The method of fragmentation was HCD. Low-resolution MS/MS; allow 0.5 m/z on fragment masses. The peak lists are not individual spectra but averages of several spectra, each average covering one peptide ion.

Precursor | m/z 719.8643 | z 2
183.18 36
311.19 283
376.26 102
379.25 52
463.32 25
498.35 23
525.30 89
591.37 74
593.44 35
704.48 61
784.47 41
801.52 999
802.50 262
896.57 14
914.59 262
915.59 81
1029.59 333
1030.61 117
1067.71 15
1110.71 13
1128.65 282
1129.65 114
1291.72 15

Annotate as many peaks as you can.
y5 = 591.37, y6 = 704.48, y7 = 801.52, y8 = 914.59, y9 = 1029.59, y10 = 1128.65, y11 = 1291.72, b2 = 311.19, b4 = 525.30, y7-NH3 = 784.47, y8-H2O = 896.57, y10-H2O = 1110.71, y7 iso1 = 802.50, y8 iso1 = 915.59, y9 iso1 = 1030.61, y10 iso1 = 1129.65

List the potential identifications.
FYVDLPLATDER (secure)

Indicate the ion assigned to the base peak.
Ion y7 is the peak at m/z 801.52: the last 7 residues (PLATDER), charge 1+.

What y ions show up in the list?
y5, y6, y7, y8, y9, y10 and y11.

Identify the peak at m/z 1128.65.
It is y10 at m/z 1128.65: the last 10 residues (VDLPLATDER), charge 1+.